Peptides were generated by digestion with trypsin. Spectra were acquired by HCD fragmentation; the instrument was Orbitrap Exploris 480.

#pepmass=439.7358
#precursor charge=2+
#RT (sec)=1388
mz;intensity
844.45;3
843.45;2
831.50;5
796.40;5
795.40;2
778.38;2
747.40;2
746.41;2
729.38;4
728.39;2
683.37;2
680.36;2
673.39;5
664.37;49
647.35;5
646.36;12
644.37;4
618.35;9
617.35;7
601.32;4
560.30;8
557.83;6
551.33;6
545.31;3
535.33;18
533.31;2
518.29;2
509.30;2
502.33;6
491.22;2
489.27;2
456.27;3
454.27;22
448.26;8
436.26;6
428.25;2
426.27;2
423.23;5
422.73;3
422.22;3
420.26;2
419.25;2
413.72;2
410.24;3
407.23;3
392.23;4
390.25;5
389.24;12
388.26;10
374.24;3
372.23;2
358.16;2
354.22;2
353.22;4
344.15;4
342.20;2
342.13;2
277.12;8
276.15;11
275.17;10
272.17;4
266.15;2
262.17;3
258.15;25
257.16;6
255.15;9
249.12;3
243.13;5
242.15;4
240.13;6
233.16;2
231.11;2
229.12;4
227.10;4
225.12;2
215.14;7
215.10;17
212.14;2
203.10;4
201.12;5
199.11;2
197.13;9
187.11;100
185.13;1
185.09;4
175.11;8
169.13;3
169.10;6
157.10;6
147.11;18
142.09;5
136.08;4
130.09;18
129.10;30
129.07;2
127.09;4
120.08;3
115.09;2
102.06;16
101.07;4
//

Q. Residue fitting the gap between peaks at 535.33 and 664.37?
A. The gap equals 129.04 and corresponds to glutamate (E), which has a residue mass of 129.04.

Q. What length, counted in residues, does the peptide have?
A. Residues: 7.

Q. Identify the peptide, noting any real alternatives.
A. DVEFLQK [99%]

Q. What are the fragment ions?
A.
- y1, 147.11
- y2, 275.17
- y3, 388.26
- y4, 535.33
- y5, 664.37
- b2, 215.10
- b3, 344.15
- b4, 491.22
- y1-H2O, 129.10
- y1-NH3, 130.09
- y2-H2O, 257.16
- y2-NH3, 258.15
- y5-H2O, 646.36
- y6-NH3, 746.41
- a2, 187.11
- int VE-CO, 201.12
- int VE, 229.12
- int LQ, 242.15
- int EF-CO, 249.12
- int EF, 277.12
- immonium Q, 101.07
- immonium E, 102.06
- immonium F, 120.08

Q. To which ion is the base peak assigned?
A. For m/z 187.11, the assignment is a2: the first 2 residues (DV), charge 1+, minus CO.

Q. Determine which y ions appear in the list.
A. y1, y2, y3, y4 and y5.